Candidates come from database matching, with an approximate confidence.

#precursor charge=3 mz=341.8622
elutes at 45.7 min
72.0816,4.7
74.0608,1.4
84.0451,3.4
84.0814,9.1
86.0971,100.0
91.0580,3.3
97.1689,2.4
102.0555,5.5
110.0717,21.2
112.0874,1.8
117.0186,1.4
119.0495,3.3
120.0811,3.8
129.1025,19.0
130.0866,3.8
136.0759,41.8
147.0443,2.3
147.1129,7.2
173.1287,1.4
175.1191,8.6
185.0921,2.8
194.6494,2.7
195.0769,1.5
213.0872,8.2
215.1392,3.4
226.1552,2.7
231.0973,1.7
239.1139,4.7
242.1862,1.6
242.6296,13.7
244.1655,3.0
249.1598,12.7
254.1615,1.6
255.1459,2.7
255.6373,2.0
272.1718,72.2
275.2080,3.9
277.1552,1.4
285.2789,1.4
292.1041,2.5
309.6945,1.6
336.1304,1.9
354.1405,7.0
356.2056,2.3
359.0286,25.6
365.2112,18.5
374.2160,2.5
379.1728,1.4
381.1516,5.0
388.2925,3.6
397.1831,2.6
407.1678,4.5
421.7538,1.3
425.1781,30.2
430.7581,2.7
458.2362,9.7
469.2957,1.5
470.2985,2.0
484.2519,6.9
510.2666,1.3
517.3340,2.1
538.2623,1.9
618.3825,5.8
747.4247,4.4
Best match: YIETEIKK - confident
Chemical formula: C47H78N10O15 | Calculated mass: 1022.5648 Da | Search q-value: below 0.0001 | Protein's organism: Drosophila melanogaster
Annotated peaks:
y1 147.1129
y1++ 74.0608
y2 275.2080
y3 388.2925
y3++ 194.6494
y4 517.3340
y5 618.3825
y5++ 309.6945
y6 747.4247
y6++ 374.2160
y7++ 430.7581
b2 277.1552
y1-H2O 129.1025
y1-NH3 130.0866
y6-H2O++ 365.2112
y7-H2O++ 421.7538
a2 249.1598
int ET-H2O 213.0872
int ET 231.0973
int IK 242.1862
immonium E-H2O 84.0451
immonium K-NH3 84.0814
immonium L/I 86.0971
immonium E 102.0555
immonium Y 136.0759
Looks chimeric with: HTDAIPDPR, 3+, precursor 341.17. Ions: y1 175.1191, b2 239.1139, y2 272.1718, b3 354.1405, b4 425.1781, y4 484.2519, b5 538.2623

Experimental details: The sample material stems from Drosophila melanogaster. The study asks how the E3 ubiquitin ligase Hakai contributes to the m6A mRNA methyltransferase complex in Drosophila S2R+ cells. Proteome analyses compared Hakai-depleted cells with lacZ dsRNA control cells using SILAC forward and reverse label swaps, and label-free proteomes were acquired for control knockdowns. Digestion of the proteins employed trypsin. Mass spectrometer: Q Exactive Plus. Fragmentation method: HCD.